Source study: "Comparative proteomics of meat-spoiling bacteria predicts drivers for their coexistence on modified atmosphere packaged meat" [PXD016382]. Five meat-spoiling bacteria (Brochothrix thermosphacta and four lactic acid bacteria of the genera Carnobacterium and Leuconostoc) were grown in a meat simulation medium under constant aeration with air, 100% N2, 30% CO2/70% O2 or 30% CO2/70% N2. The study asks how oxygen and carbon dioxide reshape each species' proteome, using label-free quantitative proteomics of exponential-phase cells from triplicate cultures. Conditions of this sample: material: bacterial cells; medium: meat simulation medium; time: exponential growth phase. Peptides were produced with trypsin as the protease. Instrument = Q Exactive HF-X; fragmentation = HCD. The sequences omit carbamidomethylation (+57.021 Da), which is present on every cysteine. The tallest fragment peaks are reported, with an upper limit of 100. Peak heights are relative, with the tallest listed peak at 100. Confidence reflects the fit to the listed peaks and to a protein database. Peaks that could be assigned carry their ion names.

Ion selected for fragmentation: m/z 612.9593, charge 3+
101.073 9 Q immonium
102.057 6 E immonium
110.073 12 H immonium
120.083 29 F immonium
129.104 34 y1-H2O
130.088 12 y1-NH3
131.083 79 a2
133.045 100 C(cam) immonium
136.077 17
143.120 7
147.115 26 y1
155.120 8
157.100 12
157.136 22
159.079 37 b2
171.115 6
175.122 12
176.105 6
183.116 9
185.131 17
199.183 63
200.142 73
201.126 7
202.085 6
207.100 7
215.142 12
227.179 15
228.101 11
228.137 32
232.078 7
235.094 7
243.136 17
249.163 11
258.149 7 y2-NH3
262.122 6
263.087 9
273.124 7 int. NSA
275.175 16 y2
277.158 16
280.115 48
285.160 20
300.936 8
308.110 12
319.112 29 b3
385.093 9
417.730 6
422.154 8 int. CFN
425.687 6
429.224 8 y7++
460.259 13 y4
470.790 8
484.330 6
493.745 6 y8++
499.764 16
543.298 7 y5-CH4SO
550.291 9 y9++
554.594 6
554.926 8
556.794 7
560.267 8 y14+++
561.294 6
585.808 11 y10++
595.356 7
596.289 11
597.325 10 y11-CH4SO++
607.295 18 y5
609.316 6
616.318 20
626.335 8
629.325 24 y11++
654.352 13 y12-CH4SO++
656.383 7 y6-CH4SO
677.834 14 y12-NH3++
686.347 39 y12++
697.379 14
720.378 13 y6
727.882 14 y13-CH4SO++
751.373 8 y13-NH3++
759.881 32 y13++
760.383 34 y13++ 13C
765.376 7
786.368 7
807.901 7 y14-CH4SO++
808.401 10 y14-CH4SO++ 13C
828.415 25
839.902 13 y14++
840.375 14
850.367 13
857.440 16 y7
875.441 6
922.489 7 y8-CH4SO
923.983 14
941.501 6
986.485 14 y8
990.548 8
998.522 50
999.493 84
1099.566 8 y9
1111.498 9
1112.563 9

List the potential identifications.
{"SACFNSALEHIM(+15.99)GQQK": "99%"}